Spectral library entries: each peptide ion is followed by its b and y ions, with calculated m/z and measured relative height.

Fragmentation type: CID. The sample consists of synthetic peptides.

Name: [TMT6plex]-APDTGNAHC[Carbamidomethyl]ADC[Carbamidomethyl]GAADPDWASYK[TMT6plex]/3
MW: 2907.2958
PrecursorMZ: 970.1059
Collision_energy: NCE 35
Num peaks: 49
301.2073 3 b1+
376.2757 12 y1+
442.2474 1 y5++
497.2512 3 b8++
513.2870 14 b3+
539.3391 3 y2+
548.2872 2 y7++
577.2665 18 b9++
605.8007 2 y8++
612.7851 4 b10++
614.3347 3 b4+
626.3711 11 y3+
641.3193 2 y9++
670.2985 19 b11++
697.4082 15 y4+
750.3139 8 b12++
778.8246 8 b13++
785.3991 7 b6+
814.3431 24 b14++
842.8774 12 y13++
849.8617 24 b15++
856.4362 13 b7+
878.3959 3 y14++
883.4875 23 y5+
907.3752 100 b16++
955.9016 3 b17++
958.4113 13 y15++
993.4951 7 b8+
1013.4150 14 b18++
1026.9407 2 y16++
1062.4592 1 y17++
1095.5673 74 y7+
1106.4547 4 b19++
1119.4807 1 y18++
1141.9733 8 b20++
1153.5258 10 b9+
1185.4893 3 b21++
1198.5153 10 y20++
1210.5941 14 y8+
1224.5629 5 b10+
1281.6312 10 y9+
1304.5552 6 y22++
1339.5898 5 b11+
1352.6685 3 y10+
1409.6898 5 y11+
1569.7205 6 y12+
1684.7474 3 y13+
1755.7845 2 y14+
1813.7432 2 b16+

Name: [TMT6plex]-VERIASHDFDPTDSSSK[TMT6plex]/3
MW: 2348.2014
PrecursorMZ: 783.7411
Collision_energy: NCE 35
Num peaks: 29
376.2757 9 y1+
458.2812 2 b2+
463.3078 3 y2+
475.7532 5 y7++
511.8009 5 b7++
533.2667 1 y8++
550.3398 5 y3+
569.3143 55 b8++
606.8009 1 y9++
637.3718 28 y4+
642.8485 8 b9++
700.3620 100 b10++
727.4664 2 b4+
732.8439 2 y11++
748.8884 3 b11++
752.3987 35 y5+
798.5035 1 b5+
799.4122 3 b12++
853.4465 2 y6+
856.9257 34 b13++
900.4417 1 b14++
946.4710 2 y15++
950.4992 69 y7+
987.4738 1 b16++
1065.5261 2 y8+
1137.6213 1 b8+
1212.5946 10 y9+
1327.6215 1 y10+
1399.7168 3 b10+

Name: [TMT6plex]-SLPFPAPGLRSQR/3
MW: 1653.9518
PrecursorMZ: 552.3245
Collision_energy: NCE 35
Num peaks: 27
175.1190 9 y1+
303.1775 1 y2+
317.2022 16 b1+
330.2010 2 y5++
358.7117 1 y6++
390.2096 15 y3+
407.2381 40 y7++
430.2863 56 b2+
442.7567 3 y8++
491.2831 35 y9++
527.3391 7 b3+
546.3107 48 y4+
564.8173 3 y10++
613.3436 91 y11++
633.3820 12 b10++
659.3947 2 y5+
669.8857 29 y12++
674.4075 100 b4+
676.8980 7 b11++
716.4162 2 y6+
740.9273 40 b12++
771.4603 4 b5+
813.4689 21 y7+
842.4974 25 b6+
884.5061 2 y8+
981.5588 4 y9+
996.5716 1 b8+

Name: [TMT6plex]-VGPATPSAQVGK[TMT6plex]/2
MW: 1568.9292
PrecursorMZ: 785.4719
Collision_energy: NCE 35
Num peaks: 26
329.2386 22 b1+
376.2757 6 y1+
386.2601 17 b2+
433.2972 28 y2+
458.2767 4 y7++
483.3128 3 b3+
508.8005 1 y8++
532.3656 18 y3+
554.3500 21 b4+
592.8455 1 y10++
621.3562 5 y11++
655.3976 43 b5+
660.4242 10 y4+
731.4613 10 y5+
752.4504 2 b6+
818.4933 5 y6+
839.4824 4 b7+
910.5195 6 b8+
915.5461 100 y7+
1016.5938 15 y8+
1038.5781 13 b9+
1087.6309 5 y9+
1137.6465 11 b10+
1184.6836 21 y10+
1194.6680 5 b11+
1241.7051 43 y11+

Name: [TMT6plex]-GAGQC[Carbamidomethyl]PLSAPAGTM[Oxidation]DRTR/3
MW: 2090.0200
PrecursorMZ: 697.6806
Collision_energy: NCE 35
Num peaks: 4
216.6375 50 y3++
543.3088 50 b4+
703.3395 100 b5+
1071.5454 50 b9+

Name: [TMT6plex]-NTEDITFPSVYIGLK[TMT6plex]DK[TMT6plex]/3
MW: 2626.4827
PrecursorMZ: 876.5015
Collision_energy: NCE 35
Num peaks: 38
344.2131 3 b1+
376.2757 39 y1+
424.7839 4 y3++
445.2608 3 b2+
481.3260 4 y4++
491.3027 10 y2+
509.8367 18 y5++
566.3787 9 y6++
574.3034 12 b3+
647.9104 11 y7++
689.3303 52 b4+
697.4446 5 y8++
789.4870 55 y10++
802.4144 15 b5+
848.5605 18 y3+
863.0212 14 y11++
903.4621 20 b6+
913.5450 21 y12++
961.6447 9 y4+
970.0871 32 y13++
1018.6661 41 y5+
1027.6006 14 y14++
1050.5305 41 b7+
1069.1010 20 b15++
1092.1218 3 y15++
1126.6144 100 b16++
1131.7501 9 y6+
1142.6456 10 y16++
1147.5833 2 b8+
1234.6154 17 b9+
1294.8135 13 y7+
1333.6837 5 b10+
1393.8820 2 y8+
1480.9139 3 y9+
1496.7471 6 b11+
1577.9667 11 y10+
1609.8311 4 b12+
1779.9366 2 b14+

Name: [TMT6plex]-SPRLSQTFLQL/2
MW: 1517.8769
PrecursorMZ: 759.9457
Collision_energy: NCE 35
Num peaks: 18
260.1605 1 y2+
317.2022 4 b1+
449.7690 5 b6++
500.2929 4 b7++
553.3218 1 y9++
570.3561 2 b3+
573.8271 28 b8++
601.8482 5 y10++
621.3607 2 y5+
630.3691 33 b9++
683.4402 2 b4+
694.3984 100 b10++
770.4722 1 b5+
898.5308 3 b6+
999.5784 4 b7+
1146.6469 10 b8+
1202.6892 9 y10+
1259.7310 18 b9+

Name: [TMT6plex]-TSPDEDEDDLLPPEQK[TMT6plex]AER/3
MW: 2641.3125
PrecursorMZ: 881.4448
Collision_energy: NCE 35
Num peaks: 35
331.2179 3 b1+
375.1987 1 y3+
418.2499 10 b2+
430.7612 6 y5++
495.2825 2 y6++
543.8089 5 y7++
592.3353 84 y8++
630.3297 23 b4+
648.8773 11 y9++
705.4193 30 y10++
732.4565 2 y4+
759.3722 19 b5+
762.9328 30 y11++
820.4463 5 y12++
860.5151 6 y5+
874.3992 5 b6+
884.9676 2 y13++
942.4810 3 y14++
989.5577 2 y6+
1003.4418 5 b7+
1007.0023 14 y15++
1064.5157 1 y16++
1086.6105 14 y7+
1113.0422 8 y17++
1118.4688 17 b8+
1134.5679 2 b16++
1156.5582 4 y18++
1170.0864 1 b17++
1183.6632 100 y8+
1233.4956 46 b9+
1234.6077 35 b18++
1296.7473 5 y9+
1346.5797 20 b10+
1409.8314 1 y10+
1459.6638 24 b11+

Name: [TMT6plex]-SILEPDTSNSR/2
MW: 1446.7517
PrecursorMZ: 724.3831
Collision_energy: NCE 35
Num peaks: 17
317.2022 10 b1+
376.1939 1 y3+
430.2863 14 b2+
463.2259 2 y4+
543.3704 17 b3+
564.2736 100 y5+
672.4130 65 b4+
679.3005 1 y6+
776.3533 48 y7+
884.4927 74 b6+
905.3959 10 y8+
985.5403 3 b7+
1018.4800 16 y9+
1072.5724 2 b8+
1131.5641 7 y10+
1186.6154 3 b9+
1273.6473 3 b10+

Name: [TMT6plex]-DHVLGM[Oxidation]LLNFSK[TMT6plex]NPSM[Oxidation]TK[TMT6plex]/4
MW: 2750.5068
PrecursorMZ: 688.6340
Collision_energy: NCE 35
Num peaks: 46
312.6830 2 y3++
347.7079 2 b4++
376.2757 18 y1+
404.7254 39 y5++
449.7363 30 b6++
456.2637 2 y8+++
461.7469 9 y6++
477.3234 14 y2+
482.2561 9 b2+
505.2865 9 y9+++
506.2784 100 b7++
543.3008 14 y10+++
562.8204 59 b8++
581.3245 23 b3+
610.6831 16 b12+++
618.6902 5 y12+++
619.8419 68 b9++
624.3588 41 y3+
640.3759 25 y7++
648.6974 75 b13+++
667.7020 11 y13+++
683.8918 7 y8++
693.3761 5 b10++
694.4086 16 b4+
710.0590 14 b15+++
711.3909 14 y4+
724.4038 9 y15+++
736.8921 25 b11++
751.4300 5 b5+
757.4261 48 y9++
759.0708 5 b16+++
792.7534 11 b17+++
803.1129 2 y17+++
808.4436 25 y5+
814.4475 64 y10++
870.9896 34 y11++
898.4654 7 b6+
915.5211 11 b12++
922.4865 14 y6+
927.5316 7 y12++
972.5425 48 b13++
1011.5494 2 b7+
1021.0689 2 b14++
1029.5601 7 y14++
1064.5848 2 b15++
1124.6335 5 b8+

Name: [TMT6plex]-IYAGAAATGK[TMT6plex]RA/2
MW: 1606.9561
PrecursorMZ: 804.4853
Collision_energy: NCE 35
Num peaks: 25
343.2543 32 b1+
416.7637 1 y6++
452.2823 1 y7++
506.3176 32 b2+
516.3116 2 y9++
551.8301 7 y10++
577.3547 24 b3+
603.4139 4 y3+
633.3618 14 y11++
634.3762 18 b4+
660.4354 12 y4+
681.9109 7 b10++
705.4133 22 b5+
759.9615 100 b11++
761.4831 71 y5+
776.4504 21 b6+
832.5202 17 y6+
847.4875 12 b7+
903.5573 20 y7+
948.5352 9 b8+
974.5944 10 y8+
1031.6160 43 y9+
1102.6531 40 y10+
1265.7163 59 y11+
1362.8146 6 b10+

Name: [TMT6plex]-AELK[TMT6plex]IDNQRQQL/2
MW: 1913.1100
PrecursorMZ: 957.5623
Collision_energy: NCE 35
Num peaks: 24
301.2073 2 b1+
430.2499 6 b2+
543.3340 3 b3+
544.3202 4 y4+
564.8551 5 b6++
672.3787 5 y5+
685.9058 2 b8++
686.3989 5 y9++
742.9410 28 y10++
763.9564 18 b9++
786.4217 100 y6+
807.4623 7 y11++
827.9857 8 b10++
892.0150 34 b11++
900.5919 54 b4+
901.4486 36 y7+
1013.6760 8 b5+
1014.5327 12 y8+
1128.7029 99 b6+
1242.7458 6 b7+
1370.8044 4 b8+
1371.7905 7 y9+
1484.8746 6 y10+
1613.9172 3 y11+

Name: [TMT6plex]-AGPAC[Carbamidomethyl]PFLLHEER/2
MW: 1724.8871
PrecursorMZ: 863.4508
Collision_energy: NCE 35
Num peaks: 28
301.2073 34 b1+
304.1616 31 y2+
358.2288 31 b2+
433.2041 11 y3+
455.2816 6 b3+
526.3187 26 b4+
570.2631 46 y4+
600.7952 6 y9++
647.3524 23 b10++
683.3471 31 y5+
684.8401 17 y11++
686.3493 69 b5+
711.8737 37 b11++
713.3508 23 y12++
776.3950 43 b12++
796.4312 17 y6+
930.4705 26 b7+
943.4996 3 y7+
1040.5524 100 y8+
1043.5546 51 b8+
1156.6387 71 b9+
1200.5830 29 y9+
1271.6201 9 y10+
1293.6975 20 b10+
1368.6729 46 y11+
1422.7401 51 b11+
1425.6943 77 y12+
1551.7827 46 b12+

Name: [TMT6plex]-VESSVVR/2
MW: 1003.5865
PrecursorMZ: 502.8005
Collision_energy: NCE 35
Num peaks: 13
175.1190 61 y1+
274.1874 7 y2+
329.2386 25 b1+
338.6848 4 y6++
373.2558 3 y3+
458.2812 48 b2+
460.2878 14 y4+
545.3132 8 b3+
547.3198 38 y5+
632.3453 39 b4+
676.3624 39 y6+
731.4137 100 b5+
830.4821 99 b6+